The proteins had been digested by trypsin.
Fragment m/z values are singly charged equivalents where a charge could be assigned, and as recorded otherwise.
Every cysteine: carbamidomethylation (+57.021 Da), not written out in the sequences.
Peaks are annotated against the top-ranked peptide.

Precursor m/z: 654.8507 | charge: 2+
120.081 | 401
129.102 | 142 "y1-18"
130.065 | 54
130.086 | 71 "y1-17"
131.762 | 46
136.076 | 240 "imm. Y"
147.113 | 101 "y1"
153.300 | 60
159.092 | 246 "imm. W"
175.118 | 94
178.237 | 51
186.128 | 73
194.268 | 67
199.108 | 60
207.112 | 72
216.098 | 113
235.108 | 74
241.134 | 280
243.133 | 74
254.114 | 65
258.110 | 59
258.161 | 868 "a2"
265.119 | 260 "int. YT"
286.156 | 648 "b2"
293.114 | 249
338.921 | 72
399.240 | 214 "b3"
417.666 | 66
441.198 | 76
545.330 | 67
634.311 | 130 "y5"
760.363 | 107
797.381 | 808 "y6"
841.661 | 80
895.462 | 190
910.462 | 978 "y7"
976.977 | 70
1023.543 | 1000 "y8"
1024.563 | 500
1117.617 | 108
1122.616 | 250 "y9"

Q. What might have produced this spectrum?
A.
- WVLLYTDRDK (confidence 99%)

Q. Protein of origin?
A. Piwi-like protein Ago3 (LOC113491833, A0A7E5V964, Trichoplusia ni), residues 564 to 573.

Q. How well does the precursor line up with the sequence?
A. The expected m/z is 654.8510, making the error -0.4 ppm.